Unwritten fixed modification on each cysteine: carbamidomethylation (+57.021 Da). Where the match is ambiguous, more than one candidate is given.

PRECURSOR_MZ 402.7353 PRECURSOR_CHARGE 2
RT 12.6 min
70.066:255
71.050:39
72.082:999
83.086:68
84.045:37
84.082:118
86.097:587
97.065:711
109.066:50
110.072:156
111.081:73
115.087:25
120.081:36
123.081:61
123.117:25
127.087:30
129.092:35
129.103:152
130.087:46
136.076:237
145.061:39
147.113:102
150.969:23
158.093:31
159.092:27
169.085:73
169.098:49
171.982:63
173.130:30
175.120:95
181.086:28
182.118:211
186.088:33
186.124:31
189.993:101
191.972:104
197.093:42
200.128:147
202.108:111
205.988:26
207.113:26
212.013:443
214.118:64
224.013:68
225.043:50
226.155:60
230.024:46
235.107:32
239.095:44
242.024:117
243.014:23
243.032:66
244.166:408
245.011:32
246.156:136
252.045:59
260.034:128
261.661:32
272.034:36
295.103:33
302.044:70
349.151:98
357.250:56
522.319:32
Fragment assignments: immonium P at 70.066; immonium V at 72.082; immonium K-NH3 at 84.082; immonium L/I at 86.097; y1-H2O at 129.103; y1-NH3 at 130.087; immonium Y at 136.076; y1 at 147.113; a2 at 186.124; b2-NH3 at 197.093; b2 at 214.118; y2-H2O at 226.155; y2 at 244.166; internal NAY at 349.151; y3 at 357.250
Interpretation: VNAYLPK
How sure: 90%
Modified residues: none | Elemental formula: C38H61N9O10 | Theoretical neutral mass: 803.4541 Da | Mass error: +2.4 ppm | Bonds covered: 4 of 6 | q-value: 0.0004 | Measured neutral mass: 803.456 Da

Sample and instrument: Source organism: Nitrospira moscoviensis. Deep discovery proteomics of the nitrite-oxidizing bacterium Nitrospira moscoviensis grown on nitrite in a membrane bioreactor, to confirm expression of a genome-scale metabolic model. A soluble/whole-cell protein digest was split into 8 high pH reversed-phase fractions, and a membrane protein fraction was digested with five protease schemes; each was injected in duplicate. Conditions of this sample: strain: M-1; genome: NZ_CP011801.1; material: cells; medium: NOB mineral salts medium with nitrite; setting: membrane bioreactor, steady state; extract: membrane protein fraction (DDM solubilised). Proteins were cut into peptides with trypsin. The data come from Q Exactive.